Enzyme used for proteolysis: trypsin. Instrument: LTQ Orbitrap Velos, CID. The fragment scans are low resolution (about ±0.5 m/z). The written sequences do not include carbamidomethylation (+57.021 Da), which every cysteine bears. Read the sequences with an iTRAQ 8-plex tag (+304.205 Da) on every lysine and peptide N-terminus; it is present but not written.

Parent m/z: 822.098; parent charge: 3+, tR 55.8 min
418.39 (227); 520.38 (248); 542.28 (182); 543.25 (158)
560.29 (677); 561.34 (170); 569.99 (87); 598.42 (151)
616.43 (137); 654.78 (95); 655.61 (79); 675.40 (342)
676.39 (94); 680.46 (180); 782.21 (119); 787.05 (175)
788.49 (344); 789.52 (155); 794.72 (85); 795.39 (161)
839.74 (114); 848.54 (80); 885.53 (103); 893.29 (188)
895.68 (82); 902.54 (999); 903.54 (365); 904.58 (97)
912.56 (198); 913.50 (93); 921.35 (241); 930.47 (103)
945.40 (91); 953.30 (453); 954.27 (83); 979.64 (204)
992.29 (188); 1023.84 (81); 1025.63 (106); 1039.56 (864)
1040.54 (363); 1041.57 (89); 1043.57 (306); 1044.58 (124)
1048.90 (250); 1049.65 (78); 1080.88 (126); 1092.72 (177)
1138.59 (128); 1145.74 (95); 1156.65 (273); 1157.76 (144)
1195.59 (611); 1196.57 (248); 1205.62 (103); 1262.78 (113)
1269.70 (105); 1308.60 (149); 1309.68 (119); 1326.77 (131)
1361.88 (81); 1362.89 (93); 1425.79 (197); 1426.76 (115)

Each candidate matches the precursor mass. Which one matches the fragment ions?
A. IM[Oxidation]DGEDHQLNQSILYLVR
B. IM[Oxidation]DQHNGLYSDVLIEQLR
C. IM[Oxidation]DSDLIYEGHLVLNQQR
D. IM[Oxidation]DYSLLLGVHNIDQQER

Answer: D
Count the b and y ions that match: 6 for A, 7 for B, 6 for C and 27 for D.

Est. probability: 0.99
Fragment ions: y4 560.29, y5 675.40, y6 788.49, y7 902.54, y8 1039.56, y8^2 520.38, y9 1138.59, y9^2 569.99, y10 1195.59, y10^2 598.42, y15^2 893.29, b1 418.39, b3 680.46, b5 930.47, b6 1043.57, b7 1156.65, b8 1269.70, b9 1326.77, b10 1425.79, b11^2 782.21, b13^2 895.68, b14^2 953.30, b17^2 1145.74, b5-H2O 912.56, b6-H2O 1025.63, y4 M+1 561.34, y5 M+1 676.39, y6 M+1 789.52, y7 M+1 903.54, b5-H2O M+1 913.50, y8 M+1 1040.54, b6 M+1 1044.58, b7 M+1 1157.76, y10 M+1 1196.57, b10 M+1 1426.76